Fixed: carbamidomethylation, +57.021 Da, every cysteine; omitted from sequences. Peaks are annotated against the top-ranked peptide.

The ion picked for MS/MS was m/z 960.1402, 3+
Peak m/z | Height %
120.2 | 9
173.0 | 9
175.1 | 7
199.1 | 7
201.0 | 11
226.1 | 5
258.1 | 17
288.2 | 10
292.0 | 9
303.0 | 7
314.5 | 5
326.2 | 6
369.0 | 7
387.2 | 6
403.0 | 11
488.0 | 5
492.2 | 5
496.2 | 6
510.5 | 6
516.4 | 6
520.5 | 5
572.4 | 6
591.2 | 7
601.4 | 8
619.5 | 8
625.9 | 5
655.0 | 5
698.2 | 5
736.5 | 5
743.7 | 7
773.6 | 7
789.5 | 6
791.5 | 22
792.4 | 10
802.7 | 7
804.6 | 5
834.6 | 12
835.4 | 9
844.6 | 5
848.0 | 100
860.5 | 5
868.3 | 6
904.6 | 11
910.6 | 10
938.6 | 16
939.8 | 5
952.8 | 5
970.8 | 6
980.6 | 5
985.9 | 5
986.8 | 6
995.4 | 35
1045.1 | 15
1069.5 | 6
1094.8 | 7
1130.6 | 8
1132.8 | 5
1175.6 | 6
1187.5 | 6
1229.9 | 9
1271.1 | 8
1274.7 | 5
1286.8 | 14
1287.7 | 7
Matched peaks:
175.1	y1+
904.6	y8+
1229.9	y11+
1286.8	y12+
844.6	y17++
995.4	y20++
258.1	b3+
173.0	a2+
791.5	y7+ or b8+
938.6	y19++ or b20++
120.2	imm. F
Peptide matches:
#1 AEGFTDAVVLGMGGSSLGPEVISATYGHR, probability 99%
Modified residues: none
Molecular formula: C125H196N34O42S
Cleavages seen: 7 of 28
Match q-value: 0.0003
Protein: Transaldolase (tal, A0AAX3WE21)
Position in protein: 443-471
Order not shown by the fragments: A1-G3, F4-V9, L10-M12, G13-L17, P19-V21, I22-H28

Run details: Sample origin: Methylorubrum extorquens PA1. The sample: strain: PA1; material: bacterial cells. enzyme=trypsin. The instrument in this experiment was Orbitrap Fusion; ions were fragmented by HCD. MS2 resolution: low (0.5 m/z tolerance).